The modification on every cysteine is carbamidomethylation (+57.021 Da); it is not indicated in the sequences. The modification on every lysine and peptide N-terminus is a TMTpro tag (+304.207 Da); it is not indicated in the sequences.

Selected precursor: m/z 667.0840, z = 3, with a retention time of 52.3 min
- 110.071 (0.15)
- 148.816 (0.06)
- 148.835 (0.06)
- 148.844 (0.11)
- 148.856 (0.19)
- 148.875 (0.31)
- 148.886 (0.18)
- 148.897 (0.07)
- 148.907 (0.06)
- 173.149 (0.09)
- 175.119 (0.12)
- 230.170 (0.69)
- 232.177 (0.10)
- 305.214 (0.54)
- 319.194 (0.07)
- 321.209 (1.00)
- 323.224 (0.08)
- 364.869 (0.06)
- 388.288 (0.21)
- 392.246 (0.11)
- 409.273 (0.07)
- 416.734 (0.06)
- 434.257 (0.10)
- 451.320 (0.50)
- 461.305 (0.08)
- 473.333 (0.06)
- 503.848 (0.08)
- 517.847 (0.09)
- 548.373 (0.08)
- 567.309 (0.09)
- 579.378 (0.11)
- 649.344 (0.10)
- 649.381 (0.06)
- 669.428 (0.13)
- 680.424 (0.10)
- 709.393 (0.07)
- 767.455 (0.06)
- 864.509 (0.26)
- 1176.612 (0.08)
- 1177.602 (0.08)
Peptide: SKPLTPSTGAK
Reliability: very strong
PTMs: only the fixed ones; Intensity explained: 29%; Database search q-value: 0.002; Order taken from the database: K2-P3, G9-A10
Fragment ions:
451.320 → y(1)
579.378 → y(3)
680.424 → y(4)
767.455 → y(5)
864.509 → y(6)
392.246 → b(1)
461.305 → b(3)++
517.847 → b(4)++
305.214 → whole tag

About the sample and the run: The sample was prepared from Mus musculus. Recorded for this sample: material: chondrocytes; extract: total protein (unenriched); fraction: 07. Protease for the digest: trypsin. The mass spectrometer used for acquisition was Orbitrap Fusion Lumos.